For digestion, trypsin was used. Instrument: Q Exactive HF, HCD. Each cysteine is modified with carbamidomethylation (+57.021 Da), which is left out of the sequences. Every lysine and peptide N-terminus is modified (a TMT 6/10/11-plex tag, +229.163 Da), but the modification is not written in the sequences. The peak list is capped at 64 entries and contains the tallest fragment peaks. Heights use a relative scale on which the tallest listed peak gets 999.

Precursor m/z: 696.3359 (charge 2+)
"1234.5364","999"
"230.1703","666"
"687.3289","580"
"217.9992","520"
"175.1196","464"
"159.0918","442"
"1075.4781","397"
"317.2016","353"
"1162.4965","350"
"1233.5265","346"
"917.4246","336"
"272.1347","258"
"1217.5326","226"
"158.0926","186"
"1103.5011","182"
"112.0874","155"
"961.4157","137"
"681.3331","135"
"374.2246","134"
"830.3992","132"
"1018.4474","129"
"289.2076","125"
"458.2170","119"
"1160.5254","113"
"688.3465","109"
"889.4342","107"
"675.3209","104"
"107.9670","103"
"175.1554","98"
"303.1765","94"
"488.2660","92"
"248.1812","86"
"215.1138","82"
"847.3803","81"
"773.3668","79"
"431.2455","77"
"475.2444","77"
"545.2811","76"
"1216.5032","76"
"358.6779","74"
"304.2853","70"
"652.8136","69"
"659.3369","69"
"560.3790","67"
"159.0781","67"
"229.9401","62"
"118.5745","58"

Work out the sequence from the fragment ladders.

The precursor, m/z 696.3359 with charge state 2+, has neutral mass 1390.657 Da.

We read the y series from the C-terminus, starting from water plus a proton (19.018):
y1 175.1196: +156.1018 = R
y(n) 475.2444: +300.1248 = maybe H + Y, or N + W; order not shown
y(n) 847.3803: +372.1359 = residues not identified by this step
y(n) 961.4157: +114.0354 = perhaps N, or G + G
y(n) 1018.4474: +57.0317 = G
y(n) 1075.4781: +57.0307 = G
Intact peptide (MH+) less the final y ion: 316.19 = S with the terminal +229.16

Start at 1.007 (a proton) and follow the b series from the N-terminus:
b1 317.2016: +316.1943 = S with the terminal +229.16
b2 374.2246: +57.0230 = G
b3 431.2455: +57.0209 = G
b4 488.2660: +57.0205 = G
b5 545.2811: +57.0151 = G
b(n) 659.3369: +114.0558 = perhaps N, or G + G
b(n) 773.3668: +114.0299 = perhaps N, or G + G
b(n) 830.3992: +57.0324 = G
b(n) 917.4246: +87.0254 = S
b(n) 1103.5011: +186.0765 = W
b(n) 1160.5254: +57.0243 = G
b(n) 1217.5326: +57.0072 = G
Beyond the last b ion, up to the whole peptide (MH+, less water): 156.12 = R

That gives SGGGG[gap 114.0558][gap 114.0299]GSWGGR; these steps do not settle the rest.

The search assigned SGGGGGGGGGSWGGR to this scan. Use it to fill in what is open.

GG accounts for the 114.0558 gap (calc. 114.043).
GG accounts for the 114.0299 gap (calc. 114.043).
The peptide's calculated mass is 1390.654 Da.

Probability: 99%
Explained peaks:
- whole tag, 230.1703
- precursor-H2O++, 687.3289
- y1, 175.1196
- imm. W, 159.0918
- y14, 1075.4781
- b1, 317.2016
- b11, 917.4246
- y3-NH3, 272.1347
- b14, 1217.5326
- y1-NH3, 158.0926
- b12, 1103.5011
- imm. R-NH3, 112.0874
- y12, 961.4157
- b2, 374.2246
- b10, 830.3992
- y13, 1018.4474
- a1, 289.2076
- y4-NH3, 458.2170
- b13, 1160.5254
- a11, 889.4342
- b4, 488.2660
- y2-NH3, 215.1138
- y10, 847.3803
- b9, 773.3668
- b3, 431.2455
- y4, 475.2444
- b5, 545.2811
- b7, 659.3369